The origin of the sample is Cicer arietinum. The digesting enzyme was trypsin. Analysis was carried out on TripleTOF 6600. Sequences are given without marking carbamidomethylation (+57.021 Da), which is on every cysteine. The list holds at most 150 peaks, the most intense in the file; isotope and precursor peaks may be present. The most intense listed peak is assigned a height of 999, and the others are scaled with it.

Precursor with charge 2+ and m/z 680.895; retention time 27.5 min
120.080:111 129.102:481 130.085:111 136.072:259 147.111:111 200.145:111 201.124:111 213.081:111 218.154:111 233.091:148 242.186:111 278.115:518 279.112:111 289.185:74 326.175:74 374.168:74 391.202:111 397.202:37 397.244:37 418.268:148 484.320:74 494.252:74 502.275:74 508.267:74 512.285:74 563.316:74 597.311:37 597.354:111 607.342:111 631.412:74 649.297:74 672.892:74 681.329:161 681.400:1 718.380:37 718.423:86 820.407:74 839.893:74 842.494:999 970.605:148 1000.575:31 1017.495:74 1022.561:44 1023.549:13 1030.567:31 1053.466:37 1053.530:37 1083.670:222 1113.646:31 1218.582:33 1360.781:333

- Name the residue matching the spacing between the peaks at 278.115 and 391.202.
  The gap equals 113.087 and corresponds to leucine or isoleucine (L/I), which has a residue mass of 113.084.

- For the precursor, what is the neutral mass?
  Taking the proton mass 1.00728 off the m/z and then multiplying by 2 gives 1359.775 Da.

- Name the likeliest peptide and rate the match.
  1. YNIKPDLVSLAK	0.99

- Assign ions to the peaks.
  147.11: y1
218.15: y2
418.27: y4
842.49: y8
970.61: y9
1083.67: y10
278.12: b2
391.20: b3
1030.57: b9
129.10: y1-H2O
130.09: y1-NH3
201.12: y2-NH3
374.17: b3-NH3
502.28: b4-NH3
563.32: b10-H2O²⁺
1360.78: precursor
242.19: int. IK
326.18: int. PDL